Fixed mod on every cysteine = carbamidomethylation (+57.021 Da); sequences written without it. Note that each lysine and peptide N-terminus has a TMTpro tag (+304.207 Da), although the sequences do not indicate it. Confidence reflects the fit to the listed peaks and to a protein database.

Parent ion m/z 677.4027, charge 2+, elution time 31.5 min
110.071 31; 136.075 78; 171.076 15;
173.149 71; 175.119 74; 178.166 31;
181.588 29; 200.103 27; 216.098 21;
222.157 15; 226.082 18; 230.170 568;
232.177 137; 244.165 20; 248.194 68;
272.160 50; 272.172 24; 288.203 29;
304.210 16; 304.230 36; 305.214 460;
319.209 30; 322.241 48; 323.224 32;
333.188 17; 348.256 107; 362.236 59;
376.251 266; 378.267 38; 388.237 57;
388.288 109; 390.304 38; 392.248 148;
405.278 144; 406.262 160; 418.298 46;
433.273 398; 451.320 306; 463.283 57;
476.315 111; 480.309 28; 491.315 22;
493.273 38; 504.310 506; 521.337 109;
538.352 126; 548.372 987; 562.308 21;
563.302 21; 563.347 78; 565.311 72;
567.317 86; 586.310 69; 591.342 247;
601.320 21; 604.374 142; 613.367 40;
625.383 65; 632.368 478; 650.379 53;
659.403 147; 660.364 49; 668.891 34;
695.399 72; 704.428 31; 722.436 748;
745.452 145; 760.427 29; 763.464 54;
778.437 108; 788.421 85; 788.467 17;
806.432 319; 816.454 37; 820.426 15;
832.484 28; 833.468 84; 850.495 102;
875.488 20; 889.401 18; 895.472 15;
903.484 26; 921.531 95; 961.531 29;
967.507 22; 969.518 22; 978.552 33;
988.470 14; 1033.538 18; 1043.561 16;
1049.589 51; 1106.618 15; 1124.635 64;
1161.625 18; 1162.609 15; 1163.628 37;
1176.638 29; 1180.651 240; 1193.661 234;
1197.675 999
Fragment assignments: y1 +K at 451.320, y2 +P at 548.372, y4 +SQ at 763.464, y5 +S at 850.495, y6 +Q at 978.552, b1 +A at 376.251, b2 +Q at 504.310, b3 +S at 591.342, b5 +SQ at 806.432, b6 +P at 903.484, y3-17 at 659.403, y4-18 at 745.452, y5-18 at 832.484, y5-17 at 833.468, y6-17 at 961.531, b4-18 at 660.364, b5-18 at 788.421, a1 at 348.256, a2 at 476.315, a3 at 563.347, a5 at 778.437, a6 at 875.488, precursor-17^2 at 668.891, intact tag at 305.214
Sequences that fit:
#1 AQSSQPK (0.99)
Mods: only the fixed ones; Calculated monoisotopic mass: 1352.7909 Da; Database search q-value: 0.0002

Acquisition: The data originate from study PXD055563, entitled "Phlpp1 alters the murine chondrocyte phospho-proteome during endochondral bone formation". The sample was obtained from Mus musculus. Proteins were digested with trypsin. Spectra from Orbitrap Fusion Lumos.